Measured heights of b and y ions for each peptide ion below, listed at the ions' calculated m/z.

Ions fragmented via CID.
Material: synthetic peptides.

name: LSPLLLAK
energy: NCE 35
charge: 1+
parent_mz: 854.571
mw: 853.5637
m_z: [298.176, 331.234, 411.260, 444.318, 524.344, 557.402, 637.428, 654.455, 708.465, 741.487]
int: [6, 13, 19, 13, 56, 2, 54, 100, 47, 5]
ann: ["b3", "y3", "b4", "y4", "b5", "y5", "b6", "y6", "b7", "y7"]

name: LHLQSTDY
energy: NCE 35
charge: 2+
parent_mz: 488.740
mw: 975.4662
m_z: [182.081, 251.150, 297.108, 340.690, 364.234, 398.156, 432.198, 492.293, 579.325, 613.246, 680.373, 726.330, 795.400]
int: [45, 15, 46, 2, 14, 28, 2, 3, 10, 5, 31, 5, 100]
ann: ["y1", "b2", "y2", "b6(2+)", "b3", "y3", "y7(2+)", "b4", "b5", "y5", "b6", "y6", "b7"]

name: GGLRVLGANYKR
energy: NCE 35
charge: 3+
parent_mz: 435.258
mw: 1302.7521
m_z: [175.119, 228.134, 233.642, 242.156, 290.664, 298.698, 303.214, 326.182, 327.208, 354.693, 362.727, 384.235, 411.235, 419.748, 460.769, 466.277, 483.304, 501.280, 538.820, 565.327, 580.320, 595.362, 596.388, 623.873, 651.357, 653.409, 708.379, 724.446, 821.463, 838.489, 1001.553]
int: [27, 14, 21, 7, 41, 9, 45, 30, 16, 73, 14, 39, 43, 32, 5, 100, 41, 38, 38, 5, 100, 30, 64, 11, 14, 71, 66, 64, 4, 21, 5]
ann: ["y1", "b3", "y3(2+)", "b5(2+)", "y4(2+)", "b6(2+)", "y2", "y5(2+)", "b7(2+)", "y6(2+)", "b8(2+)", "b4", "y7(2+)", "b9(2+)", "y8(2+)", "y3", "b5", "b10(2+)", "y9(2+)", "b11(2+)", "y4", "y10(2+)", "b6", "y11(2+)", "y5", "b7", "y6", "b8", "y7", "b9", "b10"]

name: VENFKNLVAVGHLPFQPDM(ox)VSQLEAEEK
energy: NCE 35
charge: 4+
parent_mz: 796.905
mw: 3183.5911
m_z: [359.685, 405.198, 467.230, 472.764, 476.235, 508.282, 590.282, 598.661, 605.278, 669.355, 696.322, 711.399, 718.362, 751.389, 760.351, 780.723, 833.885, 846.420, 860.781, 897.489, 903.795, 927.474, 933.452, 970.488, 1003.528, 1013.502, 1015.557, 1032.521, 1077.046, 1126.580, 1170.581, 1179.556, 1234.126, 1391.636]
int: [5, 2, 2, 1, 5, 1, 3, 4, 7, 1, 50, 6, 16, 7, 2, 5, 12, 5, 16, 100, 11, 8, 17, 6, 9, 8, 2, 5, 9, 4, 2, 2, 1, 4]
ann: ["y6(2+)", "y3", "y8(2+)", "b8(2+)", "y4", "b9(2+)", "y10(2+)", "b16(3+)", "y5", "b18(3+)", "y12(2+)", "b13(2+)", "y6", "b20(3+)", "y13(2+)", "y21(3+)", "y14(2+)", "y7", "b23(3+)", "b16(2+)", "b24(3+)", "b25(3+)", "y8", "b26(3+)", "b18(2+)", "b27(3+)", "b9", "y9", "b19(2+)", "b20(2+)", "y21(2+)", "y10", "b22(2+)", "y12"]

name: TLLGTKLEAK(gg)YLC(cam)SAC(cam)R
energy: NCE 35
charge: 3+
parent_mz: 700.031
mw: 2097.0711
m_z: [215.139, 328.223, 335.150, 383.670, 385.245, 406.187, 465.202, 486.292, 493.219, 585.348, 586.271, 614.387, 621.790, 653.249, 666.880, 686.311, 723.422, 727.471, 742.853, 766.333, 803.437, 806.900, 846.953, 856.514, 857.424, 882.472, 885.935, 927.551, 929.397, 942.477, 962.487, 1169.689, 1171.535]
int: [6, 3, 3, 2, 1, 6, 3, 1, 16, 5, 11, 3, 4, 47, 10, 3, 9, 3, 5, 27, 7, 4, 3, 9, 8, 2, 28, 8, 24, 100, 3, 3, 1]
ann: ["b2", "b3", "y2", "y6(2+)", "b4", "y3", "y7(2+)", "b5", "y4", "b10(2+)", "y8(2+)", "b6", "y9(2+)", "y5", "b11(2+)", "y10(2+)", "b12(2+)", "b7", "y11(2+)", "y6", "b13(2+)", "y12(2+)", "b14(2+)", "b8", "y13(2+)", "b15(2+)", "y14(2+)", "b9", "y7", "y15(2+)", "b16(2+)", "b10", "y8"]

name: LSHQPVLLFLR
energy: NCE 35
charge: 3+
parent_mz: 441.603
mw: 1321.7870
m_z: [169.595, 175.119, 218.139, 233.624, 274.681, 282.150, 288.203, 331.685, 338.182, 380.758, 388.227, 429.284, 435.271, 466.241, 518.303, 548.355, 561.843, 563.294, 574.845, 605.359, 661.440, 662.362, 760.508, 775.446, 888.530]
int: [2, 2, 3, 3, 24, 2, 16, 81, 3, 6, 48, 3, 87, 3, 7, 79, 2, 3, 2, 4, 100, 64, 1, 27, 1]
ann: ["b3(2+)", "y1", "y3(2+)", "b4(2+)", "y4(2+)", "b5(2+)", "y2", "b6(2+)", "b3", "y6(2+)", "b7(2+)", "y7(2+)", "y3", "b4", "b9(2+)", "y4", "y9(2+)", "b5", "b10(2+)", "y10(2+)", "y5", "b6", "y6", "b7", "b8"]

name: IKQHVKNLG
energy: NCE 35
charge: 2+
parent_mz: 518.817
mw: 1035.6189
m_z: [189.123, 242.186, 303.166, 367.737, 370.245, 398.227, 424.759, 431.261, 462.275, 481.301, 507.304, 530.330, 606.372, 667.389, 734.467, 795.447, 848.510]
int: [2, 13, 3, 5, 12, 1, 18, 22, 20, 100, 10, 9, 23, 24, 13, 19, 4]
ann: ["y2", "b2", "y3", "b6(2+)", "b3", "y7(2+)", "b7(2+)", "y4", "y8(2+)", "b8(2+)", "b4", "y5", "b5", "y6", "b6", "y7", "b7"]

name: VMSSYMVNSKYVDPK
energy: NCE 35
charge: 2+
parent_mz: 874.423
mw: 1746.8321
m_z: [244.166, 359.193, 458.261, 525.285, 568.244, 621.324, 672.337, 699.284, 715.853, 749.419, 759.369, 798.352, 801.371, 824.889, 836.451, 950.494, 999.427, 1049.563, 1127.522, 1180.603, 1290.586, 1343.666, 1389.654, 1504.681, 1517.730]
int: [2, 3, 2, 1, 2, 6, 2, 2, 3, 3, 14, 3, 3, 4, 4, 12, 1, 10, 3, 8, 3, 2, 8, 100, 2]
ann: ["y2", "y3", "y4", "y9(2+)", "b5", "y5", "y11(2+)", "b6", "y12(2+)", "y6", "y13(2+)", "b7", "b14(2+)", "y14(2+)", "y7", "y8", "b9", "y9", "b10", "y10", "b11", "y11", "b12", "b13", "y13"]

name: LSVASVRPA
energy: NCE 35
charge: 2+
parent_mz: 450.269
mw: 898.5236
m_z: [187.108, 201.123, 300.192, 343.209, 350.211, 357.219, 371.229, 393.727, 405.745, 442.277, 458.261, 529.309, 557.329, 600.346, 699.415, 713.430, 786.447]
int: [39, 22, 13, 43, 32, 6, 42, 4, 4, 38, 3, 99, 7, 100, 62, 73, 7]
ann: ["y2", "b2", "b3", "y3", "y7(2+)", "b7(2+)", "b4", "y8(2+)", "b8(2+)", "y4", "b5", "y5", "b6", "y6", "y7", "b7", "y8"]

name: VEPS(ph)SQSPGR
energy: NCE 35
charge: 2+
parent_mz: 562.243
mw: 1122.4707
m_z: [175.119, 229.118, 326.171, 329.193, 399.661, 416.225, 448.187, 512.708, 544.284, 795.292, 798.314, 895.367, 949.366]
int: [1, 4, 3, 4, 11, 2, 100, 26, 15, 1, 3, 12, 1]
ann: ["y1", "b2", "b3", "y3", "y7(2+)", "y4", "y8(2+)", "y9(2+)", "y5", "b7", "y7", "y8", "b9"]

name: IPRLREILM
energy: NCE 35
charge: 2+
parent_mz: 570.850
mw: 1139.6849
m_z: [211.144, 240.668, 263.142, 318.719, 367.245, 376.226, 383.240, 387.731, 439.782, 465.781, 480.329, 496.324, 505.269, 514.308, 636.430, 661.370, 765.473, 774.454, 878.557, 930.555, 991.641, 1027.608]
int: [9, 2, 34, 12, 4, 6, 30, 10, 48, 43, 20, 83, 100, 67, 4, 2, 5, 18, 14, 25, 10, 2]
ann: ["b2", "b4(2+)", "y2", "b5(2+)", "b3", "y3", "b6(2+)", "y6(2+)", "b7(2+)", "y7(2+)", "b4", "b8(2+)", "y4", "y8(2+)", "b5", "y5", "b6", "y6", "b7", "y7", "b8", "y8"]

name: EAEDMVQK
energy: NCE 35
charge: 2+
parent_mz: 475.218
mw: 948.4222
m_z: [147.113, 201.087, 275.171, 330.130, 374.240, 375.179, 505.280, 620.307, 675.265, 749.350, 803.324]
int: [73, 7, 89, 4, 93, 56, 73, 100, 2, 24, 7]
ann: ["y1", "b2", "y2", "b3", "y3", "y6(2+)", "y4", "y5", "b6", "y6", "b7"]